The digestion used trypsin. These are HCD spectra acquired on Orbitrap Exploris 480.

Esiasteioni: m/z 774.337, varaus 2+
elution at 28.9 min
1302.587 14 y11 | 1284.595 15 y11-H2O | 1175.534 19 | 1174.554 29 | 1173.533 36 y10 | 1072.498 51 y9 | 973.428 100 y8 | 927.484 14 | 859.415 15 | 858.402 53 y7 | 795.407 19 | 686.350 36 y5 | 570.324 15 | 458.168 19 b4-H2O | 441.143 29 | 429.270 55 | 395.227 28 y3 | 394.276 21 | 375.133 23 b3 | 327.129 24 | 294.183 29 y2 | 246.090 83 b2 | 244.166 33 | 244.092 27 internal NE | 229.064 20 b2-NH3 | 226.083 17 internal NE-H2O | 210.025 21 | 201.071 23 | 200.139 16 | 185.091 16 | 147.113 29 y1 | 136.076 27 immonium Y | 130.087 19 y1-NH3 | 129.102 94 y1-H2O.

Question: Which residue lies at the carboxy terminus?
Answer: The residue is lysine (K).

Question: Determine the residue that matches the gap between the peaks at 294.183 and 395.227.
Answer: The two peaks differ by 101.044; this matches threonine (T), residue mass 101.048.

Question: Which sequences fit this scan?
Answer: MNETVDGDYQTFK - confident, 99%

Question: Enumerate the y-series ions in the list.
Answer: y1, y2, y3, y5, y7, y8, y9, y10 and y11.

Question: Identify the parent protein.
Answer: Pyruvate dehydrogenase E1 component (aceE, P0AFG9, Escherichia coli), residues 315 to 327.

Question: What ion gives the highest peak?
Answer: The ion at m/z 973.428 is y8, corresponding to the last 8 residues (DGDYQTFK), charge 1+.